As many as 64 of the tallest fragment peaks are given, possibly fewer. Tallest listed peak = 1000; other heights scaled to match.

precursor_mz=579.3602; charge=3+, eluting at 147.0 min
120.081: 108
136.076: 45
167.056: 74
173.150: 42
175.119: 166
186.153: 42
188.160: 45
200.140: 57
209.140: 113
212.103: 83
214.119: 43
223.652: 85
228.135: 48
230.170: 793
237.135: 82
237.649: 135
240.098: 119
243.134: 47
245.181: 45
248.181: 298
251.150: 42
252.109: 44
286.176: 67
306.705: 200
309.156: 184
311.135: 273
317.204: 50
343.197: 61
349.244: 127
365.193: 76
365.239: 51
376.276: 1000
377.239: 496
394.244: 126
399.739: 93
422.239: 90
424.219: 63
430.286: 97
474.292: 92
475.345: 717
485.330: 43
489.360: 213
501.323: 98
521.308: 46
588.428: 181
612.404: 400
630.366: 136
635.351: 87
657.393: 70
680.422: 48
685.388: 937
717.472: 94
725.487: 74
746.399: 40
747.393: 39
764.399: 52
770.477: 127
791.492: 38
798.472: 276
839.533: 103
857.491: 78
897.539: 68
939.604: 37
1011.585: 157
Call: [TMT6plex]-FPPNIVNIHVK[TMT6plex]
Confidence: firm
Matched intensity: 68%
Backbone bonds with an ion: 9 of 10
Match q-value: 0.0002
Protein match: Latent-transforming growth factor beta-binding protein 1 (LTBP1, Q14766)
Taxon: Homo sapiens
Observed mass: 1735.059 Da
Ions assigned:
120.081: 108 = imm. F
136.076: 45 = unassigned
167.056: 74 = unassigned
173.150: 42 = unassigned
175.119: 166 = unassigned
186.153: 42 = unassigned
188.160: 45 = unassigned
200.140: 57 = internal NI-CO
209.140: 113 = internal HV-CO
212.103: 83 = internal PN
214.119: 43 = internal VN
223.652: 85 = unassigned
228.135: 48 = internal NI
230.170: 793 = whole tag
237.135: 82 = internal HV
237.649: 135 = unassigned
240.098: 119 = unassigned
243.134: 47 = unassigned
245.181: 45 = unassigned
248.181: 298 = unassigned
251.150: 42 = internal IH
252.109: 44 = unassigned
286.176: 67 = unassigned
306.705: 200 = y3 2+
309.156: 184 = internal PPN
311.135: 273 = unassigned
317.204: 50 = unassigned
343.197: 61 = unassigned
349.244: 127 = a1
365.193: 76 = internal NIH
365.239: 51 = unassigned
376.276: 1000 = y1
377.239: 496 = b1
394.244: 126 = unassigned
399.739: 93 = unassigned
422.239: 90 = internal PPNI
424.219: 63 = unassigned
430.286: 97 = unassigned
474.292: 92 = b2
475.345: 717 = y2
485.330: 43 = unassigned
489.360: 213 = unassigned
501.323: 98 = unassigned
521.308: 46 = internal PPNIV
588.428: 181 = unassigned
612.404: 400 = y3
630.366: 136 = unassigned
635.351: 87 = internal PPNIVN
657.393: 70 = a4
680.422: 48 = y10 2+
685.388: 937 = b4
717.472: 94 = unassigned
725.487: 74 = y4
746.399: 40 = unassigned
747.393: 39 = unassigned
764.399: 52 = unassigned
770.477: 127 = a5
791.492: 38 = unassigned
798.472: 276 = b5
839.533: 103 = y5
857.491: 78 = unassigned
897.539: 68 = b6
939.604: 37 = unassigned
1011.585: 157 = b7

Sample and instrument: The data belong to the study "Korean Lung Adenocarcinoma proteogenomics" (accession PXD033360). The material is from Homo sapiens. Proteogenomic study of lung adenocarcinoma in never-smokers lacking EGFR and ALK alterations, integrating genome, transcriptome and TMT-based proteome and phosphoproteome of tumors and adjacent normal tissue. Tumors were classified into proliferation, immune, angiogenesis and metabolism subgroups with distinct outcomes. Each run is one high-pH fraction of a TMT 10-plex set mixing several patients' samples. Sample details: material: lung tissue; clinical group: never-smoker lung adenocarcinoma without EGFR or ALK alteration; extract: tryptic peptides, high-pH reversed-phase fraction, global proteome; fraction: 3. The digest was prepared with trypsin. Acquisition details: instrument Q Exactive, fragmentation HCD.